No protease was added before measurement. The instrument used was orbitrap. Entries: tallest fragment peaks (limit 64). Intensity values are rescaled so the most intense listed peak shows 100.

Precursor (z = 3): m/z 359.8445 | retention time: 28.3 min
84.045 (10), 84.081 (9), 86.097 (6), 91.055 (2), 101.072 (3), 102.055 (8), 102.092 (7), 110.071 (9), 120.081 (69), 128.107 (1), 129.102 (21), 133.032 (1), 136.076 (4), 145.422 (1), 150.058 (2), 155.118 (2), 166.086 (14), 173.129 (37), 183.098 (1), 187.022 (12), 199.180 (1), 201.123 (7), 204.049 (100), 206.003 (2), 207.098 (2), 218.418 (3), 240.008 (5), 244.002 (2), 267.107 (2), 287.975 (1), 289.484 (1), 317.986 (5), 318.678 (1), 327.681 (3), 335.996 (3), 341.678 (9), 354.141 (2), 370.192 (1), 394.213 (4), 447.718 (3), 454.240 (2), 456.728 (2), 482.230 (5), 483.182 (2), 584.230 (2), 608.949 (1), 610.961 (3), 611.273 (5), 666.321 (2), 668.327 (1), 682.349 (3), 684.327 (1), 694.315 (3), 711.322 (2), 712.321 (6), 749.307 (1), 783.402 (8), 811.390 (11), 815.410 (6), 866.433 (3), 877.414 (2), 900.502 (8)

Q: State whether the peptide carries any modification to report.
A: The answer is no.

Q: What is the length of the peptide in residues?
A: It contains 9 residues.

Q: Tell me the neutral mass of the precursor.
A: The neutral mass is 1076.512 Da, from (m/z − 1.00728) × 3.

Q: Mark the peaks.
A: 166.086 is y1, 749.307 is y6, 877.414 is y7, 201.123 is b2, 682.349 is b6, 341.678 is b6^2+, 811.390 is b7, 456.728 is b8^2+, 447.718 is b8-H2O^2+, 173.129 is a2, 783.402 is a7, 354.141 is int. SEH, 483.182 is int. SEHE, 84.045 is immonium E-H2O, 84.081 is immonium K-NH3, 102.055 is immonium E, 110.071 is immonium H, 120.081 is immonium F

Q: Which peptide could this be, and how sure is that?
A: TVKSEHETF
Estimated confidence: very likely, 95%

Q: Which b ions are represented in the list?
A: b2, b6, b7 and b8.